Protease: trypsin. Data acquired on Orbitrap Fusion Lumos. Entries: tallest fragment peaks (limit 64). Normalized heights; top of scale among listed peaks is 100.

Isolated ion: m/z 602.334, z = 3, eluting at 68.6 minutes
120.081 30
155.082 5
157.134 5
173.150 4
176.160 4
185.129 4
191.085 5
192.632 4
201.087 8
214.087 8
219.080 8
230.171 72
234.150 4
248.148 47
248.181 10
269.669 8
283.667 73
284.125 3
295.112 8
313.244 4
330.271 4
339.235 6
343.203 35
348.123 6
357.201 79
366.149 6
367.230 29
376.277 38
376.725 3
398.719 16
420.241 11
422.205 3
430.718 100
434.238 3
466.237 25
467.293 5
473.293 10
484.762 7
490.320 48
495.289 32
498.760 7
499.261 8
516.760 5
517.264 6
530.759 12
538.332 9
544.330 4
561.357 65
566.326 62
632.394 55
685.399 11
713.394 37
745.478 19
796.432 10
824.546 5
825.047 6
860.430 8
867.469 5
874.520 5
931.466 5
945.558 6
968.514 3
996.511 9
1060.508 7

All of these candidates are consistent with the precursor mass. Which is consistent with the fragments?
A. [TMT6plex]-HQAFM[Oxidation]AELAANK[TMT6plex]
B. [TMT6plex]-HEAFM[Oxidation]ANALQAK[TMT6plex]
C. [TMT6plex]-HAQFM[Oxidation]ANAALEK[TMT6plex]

A, that is, [TMT6plex]-HQAFM[Oxidation]AELAANK[TMT6plex].

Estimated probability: 99%
Assigned peaks: 120.081: immonium F, 157.134: internal-LA-CO, 185.129: internal-LA, 191.085: internal-M[Oxidation]A-CO, 201.087: internal-AE, 219.080: internal-M[Oxidation]A, 230.171: whole tag, 248.148: b2++, 283.667: b3++, 295.112: internal-FM[Oxidation], 339.235: a1, 348.123: internal-M[Oxidation]AE, 357.201: b4++, 366.149: internal-AFM[Oxidation], 367.230: b1, 376.277: y1, 422.205: b5-NH3++, 430.718: b5++, 466.237: b6++, 467.293: a2, 473.293: y2-NH3, 490.320: y2, 495.289: b2, 530.759: b7++, 538.332: a3, 544.330: y3-NH3, 561.357: y3, 566.326: b3, 632.394: y4, 685.399: a4, 713.394: b4, 745.478: y5, 796.432: b5-CH4SO, 860.430: b5, 867.469: b6-CH4SO, 874.520: y6, 931.466: b6, 945.558: y7, 996.511: b7-CH4SO, 1060.508: b7